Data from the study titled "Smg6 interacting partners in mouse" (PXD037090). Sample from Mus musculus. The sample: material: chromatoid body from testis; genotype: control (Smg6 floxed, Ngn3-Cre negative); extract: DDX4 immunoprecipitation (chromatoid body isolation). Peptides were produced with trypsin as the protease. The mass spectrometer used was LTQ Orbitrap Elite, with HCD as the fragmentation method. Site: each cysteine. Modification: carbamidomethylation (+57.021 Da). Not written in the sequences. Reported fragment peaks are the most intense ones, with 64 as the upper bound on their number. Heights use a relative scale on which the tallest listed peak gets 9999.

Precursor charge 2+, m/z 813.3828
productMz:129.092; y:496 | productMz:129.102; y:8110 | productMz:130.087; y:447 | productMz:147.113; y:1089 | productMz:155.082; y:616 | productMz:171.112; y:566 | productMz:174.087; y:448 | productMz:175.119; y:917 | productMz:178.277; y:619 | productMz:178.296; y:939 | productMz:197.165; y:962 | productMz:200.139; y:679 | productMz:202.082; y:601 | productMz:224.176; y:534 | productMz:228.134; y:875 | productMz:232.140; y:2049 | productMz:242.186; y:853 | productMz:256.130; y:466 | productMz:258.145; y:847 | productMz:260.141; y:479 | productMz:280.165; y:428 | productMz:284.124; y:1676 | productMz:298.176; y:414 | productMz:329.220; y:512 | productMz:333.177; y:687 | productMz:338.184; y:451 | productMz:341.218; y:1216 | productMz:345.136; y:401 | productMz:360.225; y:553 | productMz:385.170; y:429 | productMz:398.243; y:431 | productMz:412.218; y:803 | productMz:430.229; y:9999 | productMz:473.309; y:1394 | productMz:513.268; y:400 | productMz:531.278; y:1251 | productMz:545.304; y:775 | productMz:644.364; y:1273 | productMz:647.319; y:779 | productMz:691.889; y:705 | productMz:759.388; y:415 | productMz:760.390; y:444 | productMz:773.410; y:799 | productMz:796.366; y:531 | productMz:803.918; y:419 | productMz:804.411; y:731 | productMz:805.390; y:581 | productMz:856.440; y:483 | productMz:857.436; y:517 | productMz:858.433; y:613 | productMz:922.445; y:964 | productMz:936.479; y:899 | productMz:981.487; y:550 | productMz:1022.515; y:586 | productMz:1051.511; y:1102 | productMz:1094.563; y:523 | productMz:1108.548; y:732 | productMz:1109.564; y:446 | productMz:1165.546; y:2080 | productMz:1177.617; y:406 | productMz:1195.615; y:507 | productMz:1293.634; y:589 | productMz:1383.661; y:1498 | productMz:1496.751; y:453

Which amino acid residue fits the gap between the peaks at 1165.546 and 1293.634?
Spacing 128.088 -> lysine (K), residue mass 128.095.

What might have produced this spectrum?
NSMKNDYEVVVDGR
Confidence: confident, 99%

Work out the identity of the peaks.
a2: 174.087
y1: 175.119
b2: 202.082
y2: 232.140
y5: 545.304
y6: 644.364
y11(2+): 647.319
y7: 773.410
y8: 936.479
y9: 1051.511
y10: 1165.546
y11: 1293.634
Probable second peptide in the scan: KLSSTSVYDLTPGEK (2+), giving y1 147.113, b2 242.186, b3 329.220, y3 333.177, y4 430.229, y5 531.278, y7 759.388, y8 922.445, b9 981.487, b10 1094.563, y10 1108.548, b11 1195.615, y13 1383.661, y14 1496.751